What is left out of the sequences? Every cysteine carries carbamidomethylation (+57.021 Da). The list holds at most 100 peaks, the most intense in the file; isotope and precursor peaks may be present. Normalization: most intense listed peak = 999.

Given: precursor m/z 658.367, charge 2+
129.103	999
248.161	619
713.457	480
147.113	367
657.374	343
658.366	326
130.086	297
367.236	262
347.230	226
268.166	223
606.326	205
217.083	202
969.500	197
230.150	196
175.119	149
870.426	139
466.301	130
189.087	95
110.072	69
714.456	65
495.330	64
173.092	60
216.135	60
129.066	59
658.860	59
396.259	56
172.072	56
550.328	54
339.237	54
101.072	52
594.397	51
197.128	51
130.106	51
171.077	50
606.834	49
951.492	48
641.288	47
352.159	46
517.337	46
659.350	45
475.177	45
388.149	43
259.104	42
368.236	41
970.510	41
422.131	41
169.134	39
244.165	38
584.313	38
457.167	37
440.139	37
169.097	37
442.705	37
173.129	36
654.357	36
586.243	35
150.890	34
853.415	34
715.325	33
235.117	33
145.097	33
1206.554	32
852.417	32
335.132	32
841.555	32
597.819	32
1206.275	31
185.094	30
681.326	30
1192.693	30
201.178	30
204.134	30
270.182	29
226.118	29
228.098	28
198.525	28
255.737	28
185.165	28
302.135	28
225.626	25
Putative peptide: TDNGSKPVAVVTK, 99%
PTMs: none
Molecular formula: C56H98N16O20
Intensity explained: 72%
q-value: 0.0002
From protein: Cystathionine beta-synthase (NCU08216, Q7S3M7)
Protein's organism: Neurospora crassa
Stretches of unproven order: T1-D2, N3-G4, P7-V8
Peak annotations: 129.103 -> y1-H2O | 130.086 -> y1-NH3 | 130.106 -> y1-H2O M+1 | 147.113 -> y1 | 169.134 -> PV-CO internal | 172.072 -> NG internal | 189.087 -> a2 | 197.128 -> PV internal | 216.135 -> SK internal | 217.083 -> b2 | 230.150 -> y2-H2O | 248.161 -> y2 | 259.104 -> NGS internal | 268.166 -> PVA internal | 270.182 -> VAV internal | 302.135 -> b6++ | 347.230 -> y3 | 367.236 -> PVAV internal | 368.236 -> PVAV internal M+1 | 388.149 -> b4 | 396.259 -> KPVA internal | 457.167 -> b5-H2O | 466.301 -> PVAVV internal | 475.177 -> b5 | 517.337 -> y5 | 550.328 -> y11++ | 586.243 -> b6-NH3 | 658.366 -> p++ | 713.457 -> y7 | 714.456 -> y7 M+1 | 841.555 -> y8 | 852.417 -> b9-H2O | 853.415 -> b9-NH3 | 870.426 -> b9 | 951.492 -> b10-H2O | 969.500 -> b10 | 970.510 -> b10 M+1

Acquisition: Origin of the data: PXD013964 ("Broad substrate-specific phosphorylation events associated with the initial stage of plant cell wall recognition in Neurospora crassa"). The sample was taken from Neurospora crassa. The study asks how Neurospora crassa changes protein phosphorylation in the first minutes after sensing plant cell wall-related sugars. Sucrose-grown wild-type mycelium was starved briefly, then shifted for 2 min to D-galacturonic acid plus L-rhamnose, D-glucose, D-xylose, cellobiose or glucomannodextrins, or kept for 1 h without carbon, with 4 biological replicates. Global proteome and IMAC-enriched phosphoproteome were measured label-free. The sample: strain: FGSC 2489; genotype: wild type; medium: Vogel's salts, pre-grown on 2% sucrose; treatment: D-galacturonic acid + L-rhamnose; dose: 1 mM each; time: 2 minute. The digest was prepared with trypsin. The experiment used Q Exactive as its mass spectrometer.